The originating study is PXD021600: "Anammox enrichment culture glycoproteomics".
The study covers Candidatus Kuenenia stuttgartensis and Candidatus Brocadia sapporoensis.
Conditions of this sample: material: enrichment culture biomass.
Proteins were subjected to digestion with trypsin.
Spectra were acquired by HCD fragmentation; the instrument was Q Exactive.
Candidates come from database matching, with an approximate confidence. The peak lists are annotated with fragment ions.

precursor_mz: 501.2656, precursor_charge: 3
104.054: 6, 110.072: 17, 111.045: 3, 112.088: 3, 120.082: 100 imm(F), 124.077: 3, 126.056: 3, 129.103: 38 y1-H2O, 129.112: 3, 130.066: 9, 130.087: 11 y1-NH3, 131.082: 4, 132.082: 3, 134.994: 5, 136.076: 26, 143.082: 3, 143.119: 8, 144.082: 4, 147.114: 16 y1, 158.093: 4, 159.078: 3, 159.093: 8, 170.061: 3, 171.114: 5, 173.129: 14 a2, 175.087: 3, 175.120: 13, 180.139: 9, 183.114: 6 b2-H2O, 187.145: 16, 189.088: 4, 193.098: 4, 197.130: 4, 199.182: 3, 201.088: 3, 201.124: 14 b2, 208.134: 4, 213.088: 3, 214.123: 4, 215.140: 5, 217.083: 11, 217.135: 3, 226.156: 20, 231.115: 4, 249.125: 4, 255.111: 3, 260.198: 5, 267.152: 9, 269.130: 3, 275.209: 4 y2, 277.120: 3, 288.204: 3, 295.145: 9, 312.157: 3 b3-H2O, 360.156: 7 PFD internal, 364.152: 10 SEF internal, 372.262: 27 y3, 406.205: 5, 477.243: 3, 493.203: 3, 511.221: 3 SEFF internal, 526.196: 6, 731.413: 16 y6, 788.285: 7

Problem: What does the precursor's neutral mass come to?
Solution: The calculation (m/z − 1.00728) × 3 returns 1500.775 Da.

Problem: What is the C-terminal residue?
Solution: Residue: lysine (K).

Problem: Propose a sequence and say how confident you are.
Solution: ISEFFFPFDPKK (prob. 99%)

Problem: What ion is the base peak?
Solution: m/z 120.082 is labelled imm(F), which refers to the immonium ion of phenylalanine.